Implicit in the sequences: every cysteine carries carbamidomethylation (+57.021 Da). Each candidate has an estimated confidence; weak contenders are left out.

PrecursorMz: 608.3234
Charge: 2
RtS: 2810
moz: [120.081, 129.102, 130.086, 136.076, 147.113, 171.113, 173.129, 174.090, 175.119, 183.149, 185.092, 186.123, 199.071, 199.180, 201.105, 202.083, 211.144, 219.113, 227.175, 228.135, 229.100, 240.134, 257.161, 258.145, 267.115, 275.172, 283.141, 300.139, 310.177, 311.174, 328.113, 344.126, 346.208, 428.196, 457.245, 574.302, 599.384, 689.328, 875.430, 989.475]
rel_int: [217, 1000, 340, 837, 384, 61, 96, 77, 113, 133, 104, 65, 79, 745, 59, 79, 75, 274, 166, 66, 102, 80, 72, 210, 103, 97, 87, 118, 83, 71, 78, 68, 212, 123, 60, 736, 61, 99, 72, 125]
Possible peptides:
  IINSVDPMAQK - 99%
Calculated mass: 1214.6329 Da
Error: -0.5 ppm
Bonds covered: 7 of 10
From protein: TIGR03545 family protein (TDE_1580, Q73MC9)
Taxon: Treponema denticola
Order taken from the database: S4-V5, P7-M8
Interpreted peaks:
129.102,y1-H2O
199.180,a2
574.302,y5
147.113,y1
130.086,y1-NH3
346.208,y3
258.145,y2-NH3
227.175,b2
989.475,y9
428.196,internal PMAQ
300.139,internal PMA
229.100,internal PM
689.328,y6
275.172,y2
202.083,internal NS
257.161,y2-H2O
875.430,y8
344.126,internal DPM
228.135,internal IN
201.105,internal PM-CO

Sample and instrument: Organism: Treponema denticola ATCC 35405. Recorded for this sample: strain: ATCC 35405. The protein sample was treated with trypsin for digestion. Run on Q Exactive.